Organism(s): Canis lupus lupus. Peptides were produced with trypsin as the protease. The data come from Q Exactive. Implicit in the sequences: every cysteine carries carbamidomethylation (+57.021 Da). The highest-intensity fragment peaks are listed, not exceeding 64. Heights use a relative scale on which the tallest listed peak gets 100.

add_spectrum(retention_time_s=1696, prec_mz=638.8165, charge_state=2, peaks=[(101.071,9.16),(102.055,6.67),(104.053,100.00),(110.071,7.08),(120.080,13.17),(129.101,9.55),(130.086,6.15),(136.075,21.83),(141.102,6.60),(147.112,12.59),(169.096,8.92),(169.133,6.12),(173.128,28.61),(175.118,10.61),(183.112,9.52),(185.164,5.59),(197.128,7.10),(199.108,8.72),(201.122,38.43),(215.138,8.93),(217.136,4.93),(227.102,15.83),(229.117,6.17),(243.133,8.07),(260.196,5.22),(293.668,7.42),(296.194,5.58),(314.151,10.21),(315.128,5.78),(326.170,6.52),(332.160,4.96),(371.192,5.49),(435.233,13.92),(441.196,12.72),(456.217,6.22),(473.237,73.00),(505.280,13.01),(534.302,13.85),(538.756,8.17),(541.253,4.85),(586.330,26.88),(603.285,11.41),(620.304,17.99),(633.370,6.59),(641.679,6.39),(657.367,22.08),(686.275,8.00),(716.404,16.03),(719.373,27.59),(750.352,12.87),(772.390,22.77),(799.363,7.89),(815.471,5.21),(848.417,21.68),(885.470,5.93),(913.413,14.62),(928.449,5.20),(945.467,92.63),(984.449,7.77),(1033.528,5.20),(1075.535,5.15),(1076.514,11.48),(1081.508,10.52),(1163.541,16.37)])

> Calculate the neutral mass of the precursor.
(m/z − 1.00728) × 2 = 1275.618 Da.

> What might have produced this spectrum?
1) ISMPEVDMNLK - 99%

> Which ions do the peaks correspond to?
102.06: E immonium; 104.05: M immonium; 129.10: y1-H2O; 130.09: y1-NH3; 147.11: y1; 173.13: a2; 183.11: b2-H2O; 199.11: internal-PE-CO; 201.12: b2; 227.10: internal-PE; 229.12: internal-EV; 260.20: y2; 314.15: b3-H2O; 326.17: internal-PEV; 332.16: b3; 441.20: internal-PEVD; 473.24: y8 2+; 505.28: y4; 538.76: y9 2+; 620.30: y5; 686.28: internal-PEVDMN; 719.37: y6; 848.42: y7; 928.45: y8-NH3; 945.47: y8; 1076.51: y9; 1163.54: y10
Likely also present: SSPVVIDASTAIDAPSNLR (3+), giving 175.12: y1; 371.19: b4; 586.33: y5; 657.37: y6; 772.39: y7; 885.47: y8